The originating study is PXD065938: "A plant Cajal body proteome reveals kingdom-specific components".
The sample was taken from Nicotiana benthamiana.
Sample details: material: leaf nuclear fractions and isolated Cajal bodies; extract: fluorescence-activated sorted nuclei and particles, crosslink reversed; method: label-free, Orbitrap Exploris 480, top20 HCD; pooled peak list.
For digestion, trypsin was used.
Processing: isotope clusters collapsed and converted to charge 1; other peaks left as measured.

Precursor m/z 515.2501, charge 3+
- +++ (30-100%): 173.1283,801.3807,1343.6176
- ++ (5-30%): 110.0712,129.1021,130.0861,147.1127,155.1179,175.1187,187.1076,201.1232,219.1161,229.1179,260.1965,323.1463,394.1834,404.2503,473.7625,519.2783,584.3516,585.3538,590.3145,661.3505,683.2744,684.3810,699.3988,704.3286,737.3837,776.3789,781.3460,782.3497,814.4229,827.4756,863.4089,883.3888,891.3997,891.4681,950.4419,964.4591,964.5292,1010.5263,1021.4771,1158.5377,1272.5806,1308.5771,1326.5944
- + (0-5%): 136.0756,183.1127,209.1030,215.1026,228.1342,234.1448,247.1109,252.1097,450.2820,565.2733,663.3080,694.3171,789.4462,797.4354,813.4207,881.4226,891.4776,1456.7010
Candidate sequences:
1. SLANHASSDAADGSIK, almost certain, 99%
Modifications: none | Molecular formula: C62H102N20O26 | Error: +0.7 ppm | Share of listed intensity explained: 54% | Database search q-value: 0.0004 | Neutral mass: 1542.728 Da | Order not shown by the fragments: G13-S14
Explained peaks: 147.1127: y1; 260.1965: y2; 404.2503: y4; 519.2783: y5; 590.3145: y6; 661.3505: y7; 776.3789: y8; 863.4089: y9; 950.4419: y10; 1021.4771: y11; 1158.5377: y12; 1272.5806: y13; 1343.6176: y14; 1456.7010: y15; 201.1232: b2; 883.3888: b9; 129.1021: y1-H2O; 130.0861: y1-NH3; 1326.5944: y14-NH3; 183.1127: b2-H2O; 173.1283: a2; 209.1030: internal HA; 252.1097: internal NH; 323.1463: internal ANH; 394.1834: internal ANHA; 110.0712: immonium H